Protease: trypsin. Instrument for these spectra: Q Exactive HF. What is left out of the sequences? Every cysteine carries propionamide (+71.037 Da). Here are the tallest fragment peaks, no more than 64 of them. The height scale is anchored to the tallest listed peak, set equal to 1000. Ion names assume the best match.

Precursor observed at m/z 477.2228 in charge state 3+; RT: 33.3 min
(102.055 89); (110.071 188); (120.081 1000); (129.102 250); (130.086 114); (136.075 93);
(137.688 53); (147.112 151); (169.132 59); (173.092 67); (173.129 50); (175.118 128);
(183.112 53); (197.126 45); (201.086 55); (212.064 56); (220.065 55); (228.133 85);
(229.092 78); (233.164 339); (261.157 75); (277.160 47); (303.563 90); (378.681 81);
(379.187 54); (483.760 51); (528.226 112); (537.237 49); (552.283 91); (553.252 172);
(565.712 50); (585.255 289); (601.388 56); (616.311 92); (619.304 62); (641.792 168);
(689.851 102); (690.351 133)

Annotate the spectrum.
147.112 is y1 | 528.226 is y8 2+ | 641.792 is y10 2+ | 261.157 is b2 | 585.255 is b9 2+ | 129.102 is y1-H2O | 130.086 is y1-NH3 | 233.164 is a2 | 228.133 is int. LN | 229.092 is int. NN | 120.081 is imm F

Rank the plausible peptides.
FLNNFDRDM(ox)NK (prob. 0.99)

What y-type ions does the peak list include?
y1, y8 and y10.

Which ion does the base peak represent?
m/z 120.081 corresponds to imm F, i.e. the immonium ion of phenylalanine.

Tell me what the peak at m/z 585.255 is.
m/z 585.255 is b9 2+: the first 9 residues (FLNNFDRDM), charge 2+.

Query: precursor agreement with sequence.
We calculate m/z 477.2225, so the error is +0.7 ppm.